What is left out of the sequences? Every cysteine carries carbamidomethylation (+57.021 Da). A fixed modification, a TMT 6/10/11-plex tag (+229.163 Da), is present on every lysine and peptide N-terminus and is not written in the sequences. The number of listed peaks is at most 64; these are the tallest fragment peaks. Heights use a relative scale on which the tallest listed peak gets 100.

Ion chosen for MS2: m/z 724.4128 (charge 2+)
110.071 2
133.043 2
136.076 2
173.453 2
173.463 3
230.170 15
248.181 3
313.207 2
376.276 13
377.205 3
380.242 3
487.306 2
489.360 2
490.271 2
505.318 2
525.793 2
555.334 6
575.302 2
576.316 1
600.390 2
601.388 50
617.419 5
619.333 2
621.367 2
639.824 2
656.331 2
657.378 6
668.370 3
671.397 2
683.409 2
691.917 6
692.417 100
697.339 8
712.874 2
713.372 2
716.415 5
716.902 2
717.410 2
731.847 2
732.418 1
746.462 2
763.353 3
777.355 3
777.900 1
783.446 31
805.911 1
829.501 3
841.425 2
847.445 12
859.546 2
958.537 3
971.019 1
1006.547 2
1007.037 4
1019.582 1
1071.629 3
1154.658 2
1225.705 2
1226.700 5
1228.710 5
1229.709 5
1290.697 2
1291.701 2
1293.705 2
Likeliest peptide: M[Oxidation]LEIDPQK
Probability correct: 99%
PTMs: oxidation on M1 | Elemental formula: C58[13C]8H112N12[15N]2O19S | Calculated monoisotopic mass: 1446.8158 Da | Cleavages seen: 6 of 7 | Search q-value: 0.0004 | Species: Homo sapiens | Neutral mass: 1446.811 Da
Peak assignments:
110.071 2 unknown
133.043 2 unknown
136.076 2 unknown
173.453 2 unknown
173.463 3 unknown
230.170 15 whole tag
248.181 3 unknown
313.207 2 unknown
376.276 13 y1
377.205 3 b1
380.242 3 unknown
487.306 2 y2-NH3
489.360 2 unknown
490.271 2 unknown
505.318 2 unknown
525.793 2 unknown
555.334 6 b3-CH4SO
575.302 2 unknown
576.316 1 unknown
600.390 2 unknown
601.388 50 y3
617.419 5 unknown
619.333 2 b3
621.367 2 unknown
639.824 2 unknown
656.331 2 unknown
657.378 6 unknown
668.370 3 unknown
671.397 2 unknown
683.409 2 unknown
691.917 6 unknown
692.417 100 p-CH4SO++
697.339 8 unknown
712.874 2 unknown
713.372 2 unknown
716.415 5 y4
716.902 2 unknown
717.410 2 unknown
731.847 2 unknown
732.418 1 b4
746.462 2 unknown
763.353 3 unknown
777.355 3 unknown
777.900 1 unknown
783.446 31 b5-CH4SO
805.911 1 unknown
829.501 3 y5
841.425 2 unknown
847.445 12 b5
859.546 2 unknown
958.537 3 y6
971.019 1 unknown
1006.547 2 unknown
1007.037 4 unknown
1019.582 1 unknown
1071.629 3 y7
1154.658 2 unknown
1225.705 2 unknown
1226.700 5 unknown
1228.710 5 unknown
1229.709 5 unknown
1290.697 2 unknown
1291.701 2 unknown
1293.705 2 unknown

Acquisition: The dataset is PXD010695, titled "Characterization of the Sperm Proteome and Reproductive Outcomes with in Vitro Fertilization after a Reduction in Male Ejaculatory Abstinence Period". Taxonomy: Homo sapiens. Peptides were generated by digestion with trypsin. How were the spectra acquired? On Orbitrap Fusion, using HCD.